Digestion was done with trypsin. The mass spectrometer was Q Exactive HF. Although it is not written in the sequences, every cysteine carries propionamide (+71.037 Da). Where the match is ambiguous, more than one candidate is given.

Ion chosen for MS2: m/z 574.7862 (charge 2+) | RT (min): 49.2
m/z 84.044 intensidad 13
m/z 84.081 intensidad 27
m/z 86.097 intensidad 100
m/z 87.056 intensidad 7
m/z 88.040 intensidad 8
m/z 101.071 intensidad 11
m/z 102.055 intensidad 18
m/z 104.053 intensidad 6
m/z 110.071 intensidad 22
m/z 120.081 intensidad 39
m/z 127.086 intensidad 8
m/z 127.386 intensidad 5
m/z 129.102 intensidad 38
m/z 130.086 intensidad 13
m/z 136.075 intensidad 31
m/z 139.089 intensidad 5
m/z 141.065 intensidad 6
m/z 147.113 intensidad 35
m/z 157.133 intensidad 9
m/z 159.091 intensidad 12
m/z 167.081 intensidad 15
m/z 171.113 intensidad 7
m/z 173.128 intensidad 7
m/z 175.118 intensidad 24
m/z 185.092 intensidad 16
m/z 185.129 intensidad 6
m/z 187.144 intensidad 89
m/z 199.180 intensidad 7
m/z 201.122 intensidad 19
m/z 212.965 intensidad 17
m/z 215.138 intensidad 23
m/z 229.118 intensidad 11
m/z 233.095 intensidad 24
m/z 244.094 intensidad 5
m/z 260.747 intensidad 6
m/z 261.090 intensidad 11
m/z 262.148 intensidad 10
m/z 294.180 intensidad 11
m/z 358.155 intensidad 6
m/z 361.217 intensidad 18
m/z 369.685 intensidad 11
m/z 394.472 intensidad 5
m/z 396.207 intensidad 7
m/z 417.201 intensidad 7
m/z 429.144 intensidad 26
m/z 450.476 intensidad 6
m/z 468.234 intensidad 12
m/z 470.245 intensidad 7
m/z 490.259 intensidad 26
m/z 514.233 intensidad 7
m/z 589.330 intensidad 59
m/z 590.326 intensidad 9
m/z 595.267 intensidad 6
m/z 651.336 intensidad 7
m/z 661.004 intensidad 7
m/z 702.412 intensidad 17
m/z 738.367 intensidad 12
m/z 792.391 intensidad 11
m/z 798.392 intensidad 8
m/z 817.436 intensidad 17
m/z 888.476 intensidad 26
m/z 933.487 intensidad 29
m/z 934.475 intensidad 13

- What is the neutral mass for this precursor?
  By the relation M = (m/z − 1.00728) × 2, M is 1147.558 Da.

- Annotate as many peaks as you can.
  84.044: imm E-H2O; 86.097: imm L/I; 88.040: imm D; 102.055: a1; 104.053: imm M; 175.118: y1; 233.095: a2; 261.090: b2; 262.148: y2; 361.217: y3; 429.144: b4-H2O; 490.259: y4; 589.330: y5; 702.412: y6; 817.436: y7; 888.476: y8

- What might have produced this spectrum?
  1. EMADIVEVSR | firm

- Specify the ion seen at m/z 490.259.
  The peak at m/z 490.259 is y4: the last 4 residues (EVSR), charge 1+.

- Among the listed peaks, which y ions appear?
  y1, y2, y3, y4, y5, y6, y7 and y8.